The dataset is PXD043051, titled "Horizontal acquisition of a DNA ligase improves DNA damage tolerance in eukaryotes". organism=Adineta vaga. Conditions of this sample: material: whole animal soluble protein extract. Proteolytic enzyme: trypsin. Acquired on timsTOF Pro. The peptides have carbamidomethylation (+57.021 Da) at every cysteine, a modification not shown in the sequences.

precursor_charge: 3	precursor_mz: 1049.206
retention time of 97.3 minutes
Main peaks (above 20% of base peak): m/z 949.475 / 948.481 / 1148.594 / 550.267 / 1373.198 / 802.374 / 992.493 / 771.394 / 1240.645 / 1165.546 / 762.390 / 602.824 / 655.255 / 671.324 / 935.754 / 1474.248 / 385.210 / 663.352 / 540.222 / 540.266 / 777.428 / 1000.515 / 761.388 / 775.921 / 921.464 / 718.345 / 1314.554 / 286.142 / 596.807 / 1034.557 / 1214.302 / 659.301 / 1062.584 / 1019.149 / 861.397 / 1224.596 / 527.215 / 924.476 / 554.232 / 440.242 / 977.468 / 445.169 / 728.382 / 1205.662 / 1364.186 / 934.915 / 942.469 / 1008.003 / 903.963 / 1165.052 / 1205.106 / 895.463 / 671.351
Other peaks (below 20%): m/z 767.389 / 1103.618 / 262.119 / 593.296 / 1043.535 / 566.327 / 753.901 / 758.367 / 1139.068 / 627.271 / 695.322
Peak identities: 948.481: y9, 1148.594: y11, 550.267: y5, 1240.645: b12, 385.210: b4-H2O, 663.352: y6, 540.266: int(PEEIA), 286.142: int(IGD), 924.476: b9-H2O, 942.469: b9, 767.389: y15^2, 1043.535: precursor-NH3^3, 758.367: b7
Top candidate: TVTTPEEIAQVATISANGDVSIGDIISNAMK
Conf.: very likely
Formula: C133H225N35O50S
Explained intensity: 25%
Bond coverage: 8 of 30
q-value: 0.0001
Measured neutral mass: 3144.596 Da